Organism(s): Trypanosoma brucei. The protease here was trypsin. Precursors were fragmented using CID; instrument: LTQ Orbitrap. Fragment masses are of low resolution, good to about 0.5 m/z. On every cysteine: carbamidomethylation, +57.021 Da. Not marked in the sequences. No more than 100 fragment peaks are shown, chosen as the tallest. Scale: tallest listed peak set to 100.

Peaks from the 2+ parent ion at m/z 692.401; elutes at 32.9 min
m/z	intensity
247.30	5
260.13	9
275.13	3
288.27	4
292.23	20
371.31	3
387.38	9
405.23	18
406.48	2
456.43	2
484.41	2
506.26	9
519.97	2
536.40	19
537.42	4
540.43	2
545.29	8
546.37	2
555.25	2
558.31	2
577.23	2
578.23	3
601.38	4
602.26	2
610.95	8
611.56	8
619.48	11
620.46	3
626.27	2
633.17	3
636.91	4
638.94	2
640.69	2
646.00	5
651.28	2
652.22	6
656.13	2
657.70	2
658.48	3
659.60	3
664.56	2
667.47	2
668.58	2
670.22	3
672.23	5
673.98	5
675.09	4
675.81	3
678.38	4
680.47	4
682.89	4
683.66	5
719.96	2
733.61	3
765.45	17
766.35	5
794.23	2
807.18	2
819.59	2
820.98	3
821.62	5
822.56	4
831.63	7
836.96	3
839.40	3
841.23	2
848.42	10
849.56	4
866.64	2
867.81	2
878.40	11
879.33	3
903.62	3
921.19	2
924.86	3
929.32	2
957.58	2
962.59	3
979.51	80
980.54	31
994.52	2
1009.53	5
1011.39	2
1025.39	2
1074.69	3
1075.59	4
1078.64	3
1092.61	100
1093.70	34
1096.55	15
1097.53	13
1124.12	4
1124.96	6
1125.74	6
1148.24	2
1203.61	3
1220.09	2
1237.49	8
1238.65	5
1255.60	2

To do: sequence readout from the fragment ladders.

Given a precursor m/z of 692.401 and a charge of 2+, the neutral mass equals 1382.787 Da.

Here is the y series, read from the C-terminus and starting from water plus a proton (19.018):
y2 260.13: +241.11 = a gap that fits K/Q + L/I (order open)
y4 536.40: +276.27 = a gap that fits E + F, or E + M(+15.99), or L/I + Y (order open)
y5 651.28: +114.88 = D
y6 765.45: +114.17 = N
y7 878.40: +112.95 = L/I
y8 979.51: +101.11 = T
y9 1092.61: +113.10 = L/I
The gap from the last y ion to the whole peptide (MH+) is 291.18, which corresponds to a gap that fits C(+57.02) + M, or K/Q + Y (order open)

b series, read from the N-terminus, beginning at a proton (1.007):
b2 292.23: +291.22 = a gap that fits C(+57.02) + M, or K/Q + Y (order open)
b3 405.23: +113.00 = L/I
b4 506.26: +101.03 = T
b ion 848.42: +342.16 = a gap that fits R + W (order open)
b ion 1011.39: +162.97 = Y
b ion 1237.49: +226.10 = a gap that fits E + P, or L/I + L/I (order open)
From the last b ion up to MH+ less water: 128.29 = K/Q

Between the cleavages of b 1011.39 and y 260.13, by the precursor mass: 113.28 = L/I
Between the cleavages of b 1237.49 and y 260.13, by the precursor mass: 112.82 = L/I

These steps get as far as <291.22>LTLNDYLL(K/Q), leaving the gaps open. Leu and Ile weigh the same, so both are written L.

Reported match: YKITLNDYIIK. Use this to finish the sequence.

291.22: YK, 291.158 by calculation
The whole peptide comes to 1382.781 Da, against 1382.787 measured.

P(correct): 0.99
Interpreted peaks: 260.13 is y2, 275.13 is b2-NH3, 292.23 is b2, 387.38 is b3-H2O, 405.23 is b3, 506.26 is b4, 536.40 is y4, 537.42 is y4 13C, 601.38 is b5-H2O, 619.48 is b5 or b10++, 651.28 is y5, 765.45 is y6, 766.35 is y6 13C, 848.42 is b7, 849.56 is b7 13C, 878.40 is y7, 879.33 is y7 13C, 962.59 is y8-NH3, 979.51 is y8, 980.54 is y8 13C, 994.52 is b8-NH3, 1011.39 is b8, 1074.69 is y9-H2O, 1075.59 is y9-NH3, 1092.61 is y9, 1093.70 is y9 13C, 1096.55 is a9, 1237.49 is b10, 1238.65 is b10 13C